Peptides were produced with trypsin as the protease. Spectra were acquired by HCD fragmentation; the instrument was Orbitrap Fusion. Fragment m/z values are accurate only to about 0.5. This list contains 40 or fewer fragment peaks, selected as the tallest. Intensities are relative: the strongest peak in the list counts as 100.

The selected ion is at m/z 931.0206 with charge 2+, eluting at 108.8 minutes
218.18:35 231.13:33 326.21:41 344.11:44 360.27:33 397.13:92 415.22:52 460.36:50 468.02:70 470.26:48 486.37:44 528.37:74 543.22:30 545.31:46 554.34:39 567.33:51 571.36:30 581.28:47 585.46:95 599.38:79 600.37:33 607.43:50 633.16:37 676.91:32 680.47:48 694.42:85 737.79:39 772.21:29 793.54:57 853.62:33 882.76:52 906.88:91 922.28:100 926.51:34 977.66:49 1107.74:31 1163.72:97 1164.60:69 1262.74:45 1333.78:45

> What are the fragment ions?
218.18 y2 +AK, 460.36 y4 +LE, 607.43 y5 +F, 694.42 y6 +S, 793.54 y7 +V, 977.66 y9 +AL, 1163.72 y11 +GE, 1262.74 y12 +V, 1333.78 y13 +A, 415.22 b4, 528.37 b5 +L, 599.38 b6 +A, 680.47 b7-H2O, 571.36 a6, 922.28 parent-H2O++, 600.37 b6 M+1, 1164.60 y11 M+1

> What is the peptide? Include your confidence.
AITELAVGEALVSFLEAK [99%]

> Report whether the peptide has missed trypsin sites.
No missed cleavages.